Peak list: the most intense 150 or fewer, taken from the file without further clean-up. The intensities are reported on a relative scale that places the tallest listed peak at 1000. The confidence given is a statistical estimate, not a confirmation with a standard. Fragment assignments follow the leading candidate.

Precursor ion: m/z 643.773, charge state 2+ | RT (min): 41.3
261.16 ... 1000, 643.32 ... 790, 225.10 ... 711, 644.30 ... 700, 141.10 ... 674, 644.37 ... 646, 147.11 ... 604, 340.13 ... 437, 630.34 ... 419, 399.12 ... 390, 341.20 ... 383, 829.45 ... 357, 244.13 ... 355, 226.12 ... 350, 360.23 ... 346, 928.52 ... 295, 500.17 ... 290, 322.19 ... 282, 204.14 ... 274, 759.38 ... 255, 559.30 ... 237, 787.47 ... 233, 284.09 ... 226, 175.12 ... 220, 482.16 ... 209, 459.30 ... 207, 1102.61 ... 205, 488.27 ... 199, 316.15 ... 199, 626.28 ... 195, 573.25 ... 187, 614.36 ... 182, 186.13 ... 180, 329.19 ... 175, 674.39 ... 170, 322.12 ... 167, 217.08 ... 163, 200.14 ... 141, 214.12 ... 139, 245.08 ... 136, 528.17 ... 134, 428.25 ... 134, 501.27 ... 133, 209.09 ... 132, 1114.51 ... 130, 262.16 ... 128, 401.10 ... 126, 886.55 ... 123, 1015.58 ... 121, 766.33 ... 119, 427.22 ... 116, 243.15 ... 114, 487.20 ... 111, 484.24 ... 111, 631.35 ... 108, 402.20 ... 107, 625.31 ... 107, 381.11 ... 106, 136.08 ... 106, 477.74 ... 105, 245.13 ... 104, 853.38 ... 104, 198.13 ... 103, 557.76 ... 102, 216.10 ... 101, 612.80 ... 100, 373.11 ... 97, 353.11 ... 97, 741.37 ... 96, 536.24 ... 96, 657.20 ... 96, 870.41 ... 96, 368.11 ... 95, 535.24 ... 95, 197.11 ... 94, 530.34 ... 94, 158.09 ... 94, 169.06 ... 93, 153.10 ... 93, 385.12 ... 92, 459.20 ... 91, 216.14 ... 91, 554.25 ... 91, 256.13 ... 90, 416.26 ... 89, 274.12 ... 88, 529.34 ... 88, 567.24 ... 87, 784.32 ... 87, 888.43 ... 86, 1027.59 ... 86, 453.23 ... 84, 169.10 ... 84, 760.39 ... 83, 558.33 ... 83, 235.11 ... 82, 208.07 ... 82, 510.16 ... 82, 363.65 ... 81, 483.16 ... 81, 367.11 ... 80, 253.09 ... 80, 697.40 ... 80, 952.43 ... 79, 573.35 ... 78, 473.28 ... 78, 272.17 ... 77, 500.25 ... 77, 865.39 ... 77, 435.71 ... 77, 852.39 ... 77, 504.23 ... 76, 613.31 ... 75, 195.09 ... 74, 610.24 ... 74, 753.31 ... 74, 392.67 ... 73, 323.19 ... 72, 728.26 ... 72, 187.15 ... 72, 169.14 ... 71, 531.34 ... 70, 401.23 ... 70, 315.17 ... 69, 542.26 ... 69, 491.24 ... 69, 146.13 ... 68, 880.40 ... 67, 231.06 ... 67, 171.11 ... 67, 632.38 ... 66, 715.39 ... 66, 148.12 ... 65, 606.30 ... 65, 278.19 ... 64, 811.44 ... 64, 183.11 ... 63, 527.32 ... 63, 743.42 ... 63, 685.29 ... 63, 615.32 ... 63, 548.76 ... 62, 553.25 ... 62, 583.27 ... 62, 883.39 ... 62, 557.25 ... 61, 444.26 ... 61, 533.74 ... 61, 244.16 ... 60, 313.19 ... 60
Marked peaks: y1 147.11, y2 204.14, y3 341.20, y4 488.27, y5 559.30, y6 630.34, y7 759.38, y8 888.43, b2 169.06, b3 284.09, b4 399.12, b5 528.17, b6 657.20, y2-H2O 186.13, y3-H2O 323.19, y7-H2O 741.37, y8-H2O 870.41, y8-H2O^2+ 435.71, b4-H2O 381.11, a5 500.17, y1 M+1 148.12, y7 M+1 760.39
Suggested sequence: (pyro)-QGDDEEAAFHGK
Reliability: high, 99%
Formula: C54H75N15O22
Share of listed intensity explained: 20%
Cleavages seen: 10 of 11
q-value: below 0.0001
Precursor neutral mass: 1285.531 Da
Stretches of unproven order: Q1-G2

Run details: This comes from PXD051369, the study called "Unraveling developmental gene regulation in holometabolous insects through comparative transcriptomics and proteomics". The sample under study is from Bombyx mori. Sample details: material: whole animal; time: egg, freshly laid (white); stage: egg. Cleaved with trypsin. Precursors were fragmented using HCD; instrument: Orbitrap Exploris 480.